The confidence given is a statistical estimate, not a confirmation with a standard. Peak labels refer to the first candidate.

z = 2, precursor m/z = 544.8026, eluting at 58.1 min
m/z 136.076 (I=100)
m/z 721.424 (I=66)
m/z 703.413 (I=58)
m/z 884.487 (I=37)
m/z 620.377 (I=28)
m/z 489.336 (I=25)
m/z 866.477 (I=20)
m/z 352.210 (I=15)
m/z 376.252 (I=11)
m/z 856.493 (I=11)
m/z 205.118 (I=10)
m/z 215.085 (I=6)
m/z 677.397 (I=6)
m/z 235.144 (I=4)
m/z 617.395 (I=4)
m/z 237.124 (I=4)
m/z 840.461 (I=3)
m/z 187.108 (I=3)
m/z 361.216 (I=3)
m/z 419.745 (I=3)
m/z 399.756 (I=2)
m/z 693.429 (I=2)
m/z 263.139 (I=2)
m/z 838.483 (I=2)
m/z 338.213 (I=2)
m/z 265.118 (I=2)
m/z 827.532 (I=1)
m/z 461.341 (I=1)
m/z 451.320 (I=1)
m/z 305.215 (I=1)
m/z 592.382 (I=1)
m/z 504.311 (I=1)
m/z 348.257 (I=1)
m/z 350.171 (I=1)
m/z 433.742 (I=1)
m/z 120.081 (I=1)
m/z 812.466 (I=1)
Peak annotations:
205.118	y2 +VS
376.252	b1 +[+304.2071]-A
489.336	b2 +I
620.377	b3 +M
721.424	b4 +T
884.487	b5 +Y
187.108	y2-H2O
350.171	y3-H2O
703.413	b4-H2O
866.477	b5-H2O
348.257	a1
461.341	a2
592.382	a3
693.429	a4
856.493	a5
235.144	internal YV-CO
237.124	internal TY-CO
263.139	internal YV
265.118	internal TY
136.076	imm Y
305.215	whole tag
Proposed sequence: [+304.2071]-AIMTYVS - 95%
Theoretical neutral mass: 1087.5908 Da
Bonds covered: 5 of 6
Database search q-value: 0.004
Neutral mass: 1087.591 Da
Cleavage: one end was not made by the enzyme

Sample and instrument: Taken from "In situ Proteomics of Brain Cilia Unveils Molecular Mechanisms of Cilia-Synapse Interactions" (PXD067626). The biological source of the sample is Mus musculus. Experimental condition: extract: streptavidin-enriched biotinylated proteins; fraction: fraction 6. Proteins were proteolysed with trypsin. Peptide fragmentation: HCD.